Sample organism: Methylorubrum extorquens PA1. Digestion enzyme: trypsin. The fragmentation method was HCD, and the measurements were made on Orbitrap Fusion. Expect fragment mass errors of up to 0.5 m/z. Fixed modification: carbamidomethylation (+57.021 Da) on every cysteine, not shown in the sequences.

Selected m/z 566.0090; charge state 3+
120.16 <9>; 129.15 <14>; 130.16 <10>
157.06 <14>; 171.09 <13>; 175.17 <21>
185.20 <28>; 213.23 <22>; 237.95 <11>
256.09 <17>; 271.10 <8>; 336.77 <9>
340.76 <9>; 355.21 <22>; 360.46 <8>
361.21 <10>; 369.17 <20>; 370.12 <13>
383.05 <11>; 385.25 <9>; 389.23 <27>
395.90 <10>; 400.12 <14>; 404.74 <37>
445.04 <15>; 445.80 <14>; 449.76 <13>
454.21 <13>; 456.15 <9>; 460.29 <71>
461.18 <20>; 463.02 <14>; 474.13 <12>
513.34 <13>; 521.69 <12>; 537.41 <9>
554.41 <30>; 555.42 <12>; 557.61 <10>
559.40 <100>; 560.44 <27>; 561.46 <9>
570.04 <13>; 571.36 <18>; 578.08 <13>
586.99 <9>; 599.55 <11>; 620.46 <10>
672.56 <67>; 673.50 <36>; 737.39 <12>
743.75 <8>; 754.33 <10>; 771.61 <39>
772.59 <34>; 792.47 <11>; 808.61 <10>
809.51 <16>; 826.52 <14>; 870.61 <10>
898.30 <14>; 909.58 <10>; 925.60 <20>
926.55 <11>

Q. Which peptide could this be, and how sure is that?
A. QTGLK[Carbamyl]PSAVVIVATIR
Probability correct: 0.90
Competing matches: none close

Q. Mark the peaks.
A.
y1 175.17
y3 389.23
y4 460.29
y5 559.40
y6 672.56
y6²⁺ 336.77
y7 771.61
y8 870.61
b5 571.36
b8 826.52
b9 925.60
b8-H2O²⁺ 404.74
y11-H2O²⁺ or b5-NH3 554.41
y4 M+1 461.18
y5 M+1 560.44
y6 M+1 673.50
b9 M+1 926.55

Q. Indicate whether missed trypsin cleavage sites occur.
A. No site was missed.